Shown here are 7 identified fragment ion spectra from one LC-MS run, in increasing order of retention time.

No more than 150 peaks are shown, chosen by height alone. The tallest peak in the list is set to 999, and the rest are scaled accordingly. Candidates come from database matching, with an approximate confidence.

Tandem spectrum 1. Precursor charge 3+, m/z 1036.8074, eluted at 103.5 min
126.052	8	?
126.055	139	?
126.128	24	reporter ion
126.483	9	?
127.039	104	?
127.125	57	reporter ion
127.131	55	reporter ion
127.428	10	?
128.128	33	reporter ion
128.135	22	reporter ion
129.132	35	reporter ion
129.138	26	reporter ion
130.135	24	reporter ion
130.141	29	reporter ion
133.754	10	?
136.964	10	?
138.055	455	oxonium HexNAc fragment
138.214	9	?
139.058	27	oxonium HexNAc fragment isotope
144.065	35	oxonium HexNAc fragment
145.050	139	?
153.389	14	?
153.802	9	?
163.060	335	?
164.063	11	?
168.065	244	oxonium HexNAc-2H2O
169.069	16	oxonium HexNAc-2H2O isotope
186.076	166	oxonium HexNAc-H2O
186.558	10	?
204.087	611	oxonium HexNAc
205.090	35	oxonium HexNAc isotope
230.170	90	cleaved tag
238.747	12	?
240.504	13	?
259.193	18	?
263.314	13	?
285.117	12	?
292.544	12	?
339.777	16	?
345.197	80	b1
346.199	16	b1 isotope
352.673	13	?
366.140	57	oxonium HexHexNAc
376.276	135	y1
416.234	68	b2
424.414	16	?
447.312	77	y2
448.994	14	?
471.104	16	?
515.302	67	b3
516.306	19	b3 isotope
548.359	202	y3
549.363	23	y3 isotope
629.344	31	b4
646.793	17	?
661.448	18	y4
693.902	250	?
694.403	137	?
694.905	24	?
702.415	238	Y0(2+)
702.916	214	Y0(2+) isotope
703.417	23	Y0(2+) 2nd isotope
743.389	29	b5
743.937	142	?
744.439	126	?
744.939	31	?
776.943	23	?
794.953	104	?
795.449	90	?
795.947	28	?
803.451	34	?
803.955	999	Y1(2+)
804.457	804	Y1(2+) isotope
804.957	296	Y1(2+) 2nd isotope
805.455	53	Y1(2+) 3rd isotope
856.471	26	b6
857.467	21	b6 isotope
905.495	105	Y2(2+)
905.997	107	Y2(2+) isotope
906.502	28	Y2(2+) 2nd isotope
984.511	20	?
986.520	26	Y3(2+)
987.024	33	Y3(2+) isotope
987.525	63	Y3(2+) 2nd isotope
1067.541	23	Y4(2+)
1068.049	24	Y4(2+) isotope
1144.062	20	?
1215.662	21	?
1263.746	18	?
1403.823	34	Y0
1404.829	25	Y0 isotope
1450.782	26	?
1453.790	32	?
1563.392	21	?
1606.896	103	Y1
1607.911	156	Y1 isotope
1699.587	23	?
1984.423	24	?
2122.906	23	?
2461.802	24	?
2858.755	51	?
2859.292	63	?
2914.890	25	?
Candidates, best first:
1. [+229.1629]-DAVNN[+1702.5813]ITAK[+229.1629] with an M+2 precursor (prob. 90%)
Taxon: Homo sapiens

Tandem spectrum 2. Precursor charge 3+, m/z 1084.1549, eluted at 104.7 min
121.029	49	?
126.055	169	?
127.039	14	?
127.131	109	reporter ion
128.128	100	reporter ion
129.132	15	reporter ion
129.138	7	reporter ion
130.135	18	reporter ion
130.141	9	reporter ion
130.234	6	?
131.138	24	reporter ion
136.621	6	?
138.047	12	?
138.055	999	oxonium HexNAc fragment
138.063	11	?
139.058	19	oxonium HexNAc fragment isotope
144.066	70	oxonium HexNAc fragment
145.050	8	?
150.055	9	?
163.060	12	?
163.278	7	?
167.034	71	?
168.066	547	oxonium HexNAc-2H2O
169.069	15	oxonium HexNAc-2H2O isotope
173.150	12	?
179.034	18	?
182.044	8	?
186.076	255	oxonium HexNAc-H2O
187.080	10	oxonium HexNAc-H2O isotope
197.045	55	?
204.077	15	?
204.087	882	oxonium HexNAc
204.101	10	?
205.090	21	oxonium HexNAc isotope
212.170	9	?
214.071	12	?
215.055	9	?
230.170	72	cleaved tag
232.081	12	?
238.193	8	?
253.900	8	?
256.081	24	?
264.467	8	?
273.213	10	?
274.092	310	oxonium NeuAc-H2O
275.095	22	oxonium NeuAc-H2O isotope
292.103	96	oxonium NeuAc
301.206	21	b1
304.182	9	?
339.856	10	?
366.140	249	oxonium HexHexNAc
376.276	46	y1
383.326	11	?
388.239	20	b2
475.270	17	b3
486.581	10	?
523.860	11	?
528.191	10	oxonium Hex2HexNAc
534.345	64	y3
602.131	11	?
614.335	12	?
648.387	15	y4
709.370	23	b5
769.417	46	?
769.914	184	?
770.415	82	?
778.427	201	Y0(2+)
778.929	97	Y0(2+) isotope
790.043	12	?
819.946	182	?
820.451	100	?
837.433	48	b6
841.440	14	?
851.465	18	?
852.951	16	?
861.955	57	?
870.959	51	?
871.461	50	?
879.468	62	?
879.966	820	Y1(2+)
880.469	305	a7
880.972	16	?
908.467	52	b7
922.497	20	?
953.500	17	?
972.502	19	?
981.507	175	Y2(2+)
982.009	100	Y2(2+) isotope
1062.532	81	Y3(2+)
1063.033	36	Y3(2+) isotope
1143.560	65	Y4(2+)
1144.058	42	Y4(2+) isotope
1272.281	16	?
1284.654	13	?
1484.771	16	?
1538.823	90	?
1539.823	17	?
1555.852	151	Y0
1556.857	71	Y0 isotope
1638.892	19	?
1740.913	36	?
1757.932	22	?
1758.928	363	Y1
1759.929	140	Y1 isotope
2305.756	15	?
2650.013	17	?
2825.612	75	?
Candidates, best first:
1. [+229.1629]-ASSSFQANGTK[+229.1629] carrying about 1695 Da of N-glycan of unsettled composition (prob. 90%)

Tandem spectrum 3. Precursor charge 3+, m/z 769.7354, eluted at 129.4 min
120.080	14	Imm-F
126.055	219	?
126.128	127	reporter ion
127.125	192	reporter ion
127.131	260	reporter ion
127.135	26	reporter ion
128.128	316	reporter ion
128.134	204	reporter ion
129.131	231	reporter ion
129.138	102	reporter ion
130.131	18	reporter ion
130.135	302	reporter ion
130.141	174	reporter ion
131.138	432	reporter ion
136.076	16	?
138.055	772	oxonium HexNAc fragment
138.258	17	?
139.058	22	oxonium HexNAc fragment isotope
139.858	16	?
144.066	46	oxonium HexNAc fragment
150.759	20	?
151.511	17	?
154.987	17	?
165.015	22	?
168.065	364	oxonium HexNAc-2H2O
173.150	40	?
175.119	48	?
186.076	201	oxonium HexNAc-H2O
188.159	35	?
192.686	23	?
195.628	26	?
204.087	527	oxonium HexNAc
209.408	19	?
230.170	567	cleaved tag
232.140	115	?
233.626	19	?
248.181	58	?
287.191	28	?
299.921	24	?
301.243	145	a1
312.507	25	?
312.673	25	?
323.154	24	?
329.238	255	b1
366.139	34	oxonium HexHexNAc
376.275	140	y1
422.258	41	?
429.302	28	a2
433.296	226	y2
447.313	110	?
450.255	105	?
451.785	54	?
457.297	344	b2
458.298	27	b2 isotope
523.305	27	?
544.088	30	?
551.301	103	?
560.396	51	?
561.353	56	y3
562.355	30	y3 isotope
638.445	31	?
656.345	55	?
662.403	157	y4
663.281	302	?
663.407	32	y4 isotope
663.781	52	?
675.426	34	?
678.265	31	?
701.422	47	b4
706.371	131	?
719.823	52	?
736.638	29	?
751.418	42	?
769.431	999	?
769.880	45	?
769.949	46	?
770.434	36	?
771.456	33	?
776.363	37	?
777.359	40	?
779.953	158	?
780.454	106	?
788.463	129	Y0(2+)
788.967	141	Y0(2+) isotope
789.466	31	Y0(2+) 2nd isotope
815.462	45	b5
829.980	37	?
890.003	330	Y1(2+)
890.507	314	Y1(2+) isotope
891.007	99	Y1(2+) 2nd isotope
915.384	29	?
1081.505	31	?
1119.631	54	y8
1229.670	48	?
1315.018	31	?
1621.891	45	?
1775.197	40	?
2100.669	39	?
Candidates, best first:
1. [+229.1629]-VQPFN[+730.2644]VTQGK[+229.1629] with an M+1 precursor (prob. 90%)
Taxon: Homo sapiens

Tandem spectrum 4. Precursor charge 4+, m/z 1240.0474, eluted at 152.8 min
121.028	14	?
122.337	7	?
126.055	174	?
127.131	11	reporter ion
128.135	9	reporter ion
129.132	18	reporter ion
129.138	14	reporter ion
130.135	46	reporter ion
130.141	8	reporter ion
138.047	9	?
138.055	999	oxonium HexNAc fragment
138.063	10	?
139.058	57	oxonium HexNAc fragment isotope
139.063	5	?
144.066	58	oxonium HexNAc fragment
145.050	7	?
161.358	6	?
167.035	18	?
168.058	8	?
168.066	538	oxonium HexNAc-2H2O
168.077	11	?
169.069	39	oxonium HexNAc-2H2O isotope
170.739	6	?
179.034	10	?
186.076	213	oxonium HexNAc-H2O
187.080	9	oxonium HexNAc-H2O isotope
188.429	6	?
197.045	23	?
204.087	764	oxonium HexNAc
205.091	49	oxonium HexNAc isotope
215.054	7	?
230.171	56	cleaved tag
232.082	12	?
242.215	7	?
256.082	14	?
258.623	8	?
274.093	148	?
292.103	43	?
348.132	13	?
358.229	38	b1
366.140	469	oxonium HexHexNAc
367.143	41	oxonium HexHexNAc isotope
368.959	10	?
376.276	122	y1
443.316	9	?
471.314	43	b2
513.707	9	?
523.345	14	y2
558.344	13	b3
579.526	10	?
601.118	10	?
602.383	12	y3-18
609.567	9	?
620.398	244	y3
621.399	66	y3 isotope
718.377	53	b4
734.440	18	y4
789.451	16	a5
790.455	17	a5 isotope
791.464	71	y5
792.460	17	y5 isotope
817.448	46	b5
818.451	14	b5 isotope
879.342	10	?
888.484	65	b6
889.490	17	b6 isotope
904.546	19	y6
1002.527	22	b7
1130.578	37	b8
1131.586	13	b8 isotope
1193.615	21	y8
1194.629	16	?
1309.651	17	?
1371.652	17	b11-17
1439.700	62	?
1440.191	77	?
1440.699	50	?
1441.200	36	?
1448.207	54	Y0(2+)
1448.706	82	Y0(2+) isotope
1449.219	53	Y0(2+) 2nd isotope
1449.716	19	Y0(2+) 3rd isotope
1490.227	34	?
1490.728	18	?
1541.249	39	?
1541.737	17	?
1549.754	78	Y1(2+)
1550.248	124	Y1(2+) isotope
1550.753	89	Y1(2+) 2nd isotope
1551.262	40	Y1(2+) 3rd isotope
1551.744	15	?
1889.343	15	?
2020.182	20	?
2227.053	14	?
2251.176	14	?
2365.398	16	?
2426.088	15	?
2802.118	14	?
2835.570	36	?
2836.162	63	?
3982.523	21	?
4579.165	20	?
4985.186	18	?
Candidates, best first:
1. [+229.1629]-QLSC[+57.0215]VANQNGSQADC[+57.0215]ELGNPFK[+229.1629] plus an N-glycan near 2061 Da; its composition is open, taking the precursor as the M+1 isotope peak (prob. 90%)

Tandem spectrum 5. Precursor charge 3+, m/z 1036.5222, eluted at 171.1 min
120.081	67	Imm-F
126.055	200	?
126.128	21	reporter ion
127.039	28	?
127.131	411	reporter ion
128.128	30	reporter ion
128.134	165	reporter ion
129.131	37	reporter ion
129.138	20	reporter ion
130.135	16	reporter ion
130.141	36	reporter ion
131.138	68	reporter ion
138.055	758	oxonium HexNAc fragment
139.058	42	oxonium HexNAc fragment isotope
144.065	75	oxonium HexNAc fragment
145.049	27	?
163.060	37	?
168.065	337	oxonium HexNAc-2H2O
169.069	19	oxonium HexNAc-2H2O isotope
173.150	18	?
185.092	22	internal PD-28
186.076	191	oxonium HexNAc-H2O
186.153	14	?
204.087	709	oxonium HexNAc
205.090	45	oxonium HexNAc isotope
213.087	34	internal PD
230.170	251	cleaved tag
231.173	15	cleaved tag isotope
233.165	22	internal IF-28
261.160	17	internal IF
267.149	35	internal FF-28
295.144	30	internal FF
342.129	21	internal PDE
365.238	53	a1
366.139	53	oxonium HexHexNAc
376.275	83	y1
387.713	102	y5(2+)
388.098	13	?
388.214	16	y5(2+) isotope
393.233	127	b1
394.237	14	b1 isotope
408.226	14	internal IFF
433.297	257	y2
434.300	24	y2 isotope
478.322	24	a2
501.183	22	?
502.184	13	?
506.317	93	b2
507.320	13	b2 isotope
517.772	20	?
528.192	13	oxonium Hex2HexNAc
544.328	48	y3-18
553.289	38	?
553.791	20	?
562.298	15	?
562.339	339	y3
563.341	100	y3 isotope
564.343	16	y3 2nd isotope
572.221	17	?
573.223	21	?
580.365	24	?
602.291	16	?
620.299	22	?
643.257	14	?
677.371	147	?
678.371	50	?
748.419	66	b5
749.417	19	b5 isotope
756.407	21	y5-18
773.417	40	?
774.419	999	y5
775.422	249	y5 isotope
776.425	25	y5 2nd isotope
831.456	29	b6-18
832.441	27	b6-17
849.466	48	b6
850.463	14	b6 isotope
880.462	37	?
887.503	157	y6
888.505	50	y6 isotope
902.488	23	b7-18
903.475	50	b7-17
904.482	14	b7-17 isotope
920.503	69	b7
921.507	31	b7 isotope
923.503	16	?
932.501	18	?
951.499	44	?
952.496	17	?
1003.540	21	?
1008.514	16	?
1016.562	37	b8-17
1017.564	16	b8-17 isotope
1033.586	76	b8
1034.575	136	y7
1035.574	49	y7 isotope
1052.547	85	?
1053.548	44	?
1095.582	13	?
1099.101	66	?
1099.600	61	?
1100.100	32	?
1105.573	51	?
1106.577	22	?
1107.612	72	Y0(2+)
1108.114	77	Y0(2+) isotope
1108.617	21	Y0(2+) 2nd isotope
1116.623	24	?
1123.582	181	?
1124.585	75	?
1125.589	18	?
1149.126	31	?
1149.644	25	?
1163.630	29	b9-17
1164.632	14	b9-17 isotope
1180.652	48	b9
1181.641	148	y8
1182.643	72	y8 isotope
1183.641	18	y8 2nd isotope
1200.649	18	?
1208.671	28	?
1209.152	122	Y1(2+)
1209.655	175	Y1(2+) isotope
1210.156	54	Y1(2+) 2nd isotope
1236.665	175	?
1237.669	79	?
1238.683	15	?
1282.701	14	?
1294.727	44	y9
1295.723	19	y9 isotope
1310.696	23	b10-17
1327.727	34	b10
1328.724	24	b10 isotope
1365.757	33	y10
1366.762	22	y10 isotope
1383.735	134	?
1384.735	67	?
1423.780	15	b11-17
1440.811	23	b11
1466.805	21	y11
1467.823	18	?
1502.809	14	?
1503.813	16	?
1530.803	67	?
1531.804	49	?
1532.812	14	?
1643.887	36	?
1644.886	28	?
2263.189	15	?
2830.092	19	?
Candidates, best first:
1. [+229.1629]-YLGN[+892.3172]ATAIFFLPDEGK[+229.1629] with an M+1 precursor (prob. 90%)
Taxon: Homo sapiens

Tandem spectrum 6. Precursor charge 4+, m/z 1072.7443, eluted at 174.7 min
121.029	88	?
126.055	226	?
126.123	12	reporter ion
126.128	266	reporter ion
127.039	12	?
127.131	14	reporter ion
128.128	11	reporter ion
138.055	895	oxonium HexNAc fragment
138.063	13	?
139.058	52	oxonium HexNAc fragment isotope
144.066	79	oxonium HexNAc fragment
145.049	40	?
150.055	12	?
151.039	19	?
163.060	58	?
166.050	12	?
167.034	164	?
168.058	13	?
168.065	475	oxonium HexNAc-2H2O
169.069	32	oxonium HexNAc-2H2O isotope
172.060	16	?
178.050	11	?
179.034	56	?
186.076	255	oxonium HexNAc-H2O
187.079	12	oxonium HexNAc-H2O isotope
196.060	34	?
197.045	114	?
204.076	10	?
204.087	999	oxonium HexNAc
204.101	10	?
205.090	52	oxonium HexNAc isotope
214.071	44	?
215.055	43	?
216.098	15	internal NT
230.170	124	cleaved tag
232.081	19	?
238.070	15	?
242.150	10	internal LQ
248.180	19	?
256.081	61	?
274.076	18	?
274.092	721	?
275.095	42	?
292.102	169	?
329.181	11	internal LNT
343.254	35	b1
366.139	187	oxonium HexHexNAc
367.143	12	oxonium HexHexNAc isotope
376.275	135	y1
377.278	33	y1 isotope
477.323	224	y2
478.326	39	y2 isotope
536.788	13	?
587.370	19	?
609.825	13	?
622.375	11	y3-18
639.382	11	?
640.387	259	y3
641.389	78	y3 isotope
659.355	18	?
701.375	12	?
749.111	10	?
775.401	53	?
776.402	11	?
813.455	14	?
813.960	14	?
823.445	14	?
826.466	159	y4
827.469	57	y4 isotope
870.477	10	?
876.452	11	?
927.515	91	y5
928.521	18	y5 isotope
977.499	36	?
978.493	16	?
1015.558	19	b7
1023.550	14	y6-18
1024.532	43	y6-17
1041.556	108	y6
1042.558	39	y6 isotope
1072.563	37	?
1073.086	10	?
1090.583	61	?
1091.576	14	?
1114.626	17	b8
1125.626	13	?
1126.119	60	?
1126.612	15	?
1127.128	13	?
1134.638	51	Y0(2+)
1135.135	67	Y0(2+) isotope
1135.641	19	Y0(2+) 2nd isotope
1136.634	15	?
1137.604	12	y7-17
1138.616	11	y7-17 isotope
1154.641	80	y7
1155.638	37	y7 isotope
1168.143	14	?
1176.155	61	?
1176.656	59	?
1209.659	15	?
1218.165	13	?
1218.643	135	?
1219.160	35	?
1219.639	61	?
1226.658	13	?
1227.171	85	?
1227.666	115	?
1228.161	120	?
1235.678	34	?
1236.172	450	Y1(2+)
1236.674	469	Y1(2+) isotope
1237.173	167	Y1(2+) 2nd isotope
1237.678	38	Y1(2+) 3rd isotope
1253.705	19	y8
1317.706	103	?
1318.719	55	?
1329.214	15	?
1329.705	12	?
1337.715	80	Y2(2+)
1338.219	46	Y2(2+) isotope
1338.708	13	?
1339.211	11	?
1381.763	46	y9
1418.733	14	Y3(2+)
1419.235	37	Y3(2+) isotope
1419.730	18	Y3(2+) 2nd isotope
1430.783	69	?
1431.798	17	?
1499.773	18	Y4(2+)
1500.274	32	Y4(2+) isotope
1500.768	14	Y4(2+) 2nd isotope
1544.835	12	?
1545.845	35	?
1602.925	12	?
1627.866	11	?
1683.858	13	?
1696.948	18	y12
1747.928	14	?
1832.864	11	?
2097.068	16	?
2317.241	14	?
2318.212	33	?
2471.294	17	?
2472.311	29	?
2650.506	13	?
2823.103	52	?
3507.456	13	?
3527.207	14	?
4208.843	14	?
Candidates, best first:
1. [+229.1629]-LNDTTLQVLNTWYTK[+229.1629] carrying about 2020 Da of N-glycan of unsettled composition (prob. 90%)

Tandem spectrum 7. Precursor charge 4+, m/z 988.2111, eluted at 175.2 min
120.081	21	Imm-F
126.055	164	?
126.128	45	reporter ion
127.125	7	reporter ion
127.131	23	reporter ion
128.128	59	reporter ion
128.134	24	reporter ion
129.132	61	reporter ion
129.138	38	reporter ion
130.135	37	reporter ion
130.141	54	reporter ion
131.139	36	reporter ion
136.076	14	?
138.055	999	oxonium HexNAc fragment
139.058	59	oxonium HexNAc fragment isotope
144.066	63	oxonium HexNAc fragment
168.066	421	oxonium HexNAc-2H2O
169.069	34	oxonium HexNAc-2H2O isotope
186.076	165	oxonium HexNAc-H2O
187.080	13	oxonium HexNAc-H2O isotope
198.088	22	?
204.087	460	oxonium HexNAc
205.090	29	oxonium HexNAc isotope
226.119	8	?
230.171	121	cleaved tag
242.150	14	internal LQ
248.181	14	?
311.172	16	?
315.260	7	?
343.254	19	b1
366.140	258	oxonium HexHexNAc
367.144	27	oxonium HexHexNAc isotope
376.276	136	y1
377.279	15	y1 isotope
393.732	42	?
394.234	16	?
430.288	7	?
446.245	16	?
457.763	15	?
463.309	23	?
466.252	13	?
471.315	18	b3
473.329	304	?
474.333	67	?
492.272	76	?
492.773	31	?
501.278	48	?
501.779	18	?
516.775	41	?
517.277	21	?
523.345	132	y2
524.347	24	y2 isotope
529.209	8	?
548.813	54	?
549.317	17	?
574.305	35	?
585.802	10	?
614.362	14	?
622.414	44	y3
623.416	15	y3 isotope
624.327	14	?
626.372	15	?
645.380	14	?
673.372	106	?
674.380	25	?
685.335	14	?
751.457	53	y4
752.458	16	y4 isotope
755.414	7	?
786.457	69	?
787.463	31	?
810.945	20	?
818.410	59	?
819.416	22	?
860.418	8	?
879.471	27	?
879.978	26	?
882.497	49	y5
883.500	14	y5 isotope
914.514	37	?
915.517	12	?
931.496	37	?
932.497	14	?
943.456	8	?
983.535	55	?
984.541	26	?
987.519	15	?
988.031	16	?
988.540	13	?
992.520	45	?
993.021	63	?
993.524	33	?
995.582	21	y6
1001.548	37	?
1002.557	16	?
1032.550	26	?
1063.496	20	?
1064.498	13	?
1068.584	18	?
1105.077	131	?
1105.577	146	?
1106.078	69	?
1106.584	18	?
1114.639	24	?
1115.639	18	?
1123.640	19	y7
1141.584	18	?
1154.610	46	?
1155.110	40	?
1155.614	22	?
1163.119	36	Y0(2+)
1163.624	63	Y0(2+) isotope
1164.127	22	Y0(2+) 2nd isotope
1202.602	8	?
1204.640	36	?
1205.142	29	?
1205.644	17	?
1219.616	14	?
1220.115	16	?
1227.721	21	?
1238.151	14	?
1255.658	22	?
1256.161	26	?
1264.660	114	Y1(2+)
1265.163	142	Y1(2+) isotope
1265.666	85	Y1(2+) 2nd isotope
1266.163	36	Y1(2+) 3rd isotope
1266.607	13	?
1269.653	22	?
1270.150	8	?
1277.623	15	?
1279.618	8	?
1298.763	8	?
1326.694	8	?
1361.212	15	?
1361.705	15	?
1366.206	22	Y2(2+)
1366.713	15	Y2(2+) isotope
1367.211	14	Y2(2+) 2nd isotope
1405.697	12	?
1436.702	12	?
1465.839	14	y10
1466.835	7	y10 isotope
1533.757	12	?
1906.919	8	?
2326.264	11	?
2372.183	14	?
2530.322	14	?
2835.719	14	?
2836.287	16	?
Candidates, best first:
1. [+229.1629]-LGAC[+57.0215]N[+1622.5816]DTLQQLMEVFK[+229.1629] with an M+2 precursor (prob. 90%)
Taxon: Homo sapiens

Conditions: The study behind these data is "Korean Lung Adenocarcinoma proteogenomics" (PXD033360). Sample origin: Homo sapiens. Cryo-pulverized tissue lysed in 8 M urea, reduced, alkylated, LysC/trypsin digested, TMT 10-plex labelled, high-pH reversed-phase fractionated (24 fractions), nanoLC C18 50 cm, 180 min gradient, Q Exactive DDA HCD. Conditions of this sample: material: lung tissue; clinical group: never-smoker lung adenocarcinoma without EGFR or ALK alteration; extract: tryptic peptides, high-pH reversed-phase fraction, global proteome; fraction: 11. Digest: trypsin. Spectra were acquired by HCD fragmentation; the instrument was Q Exactive.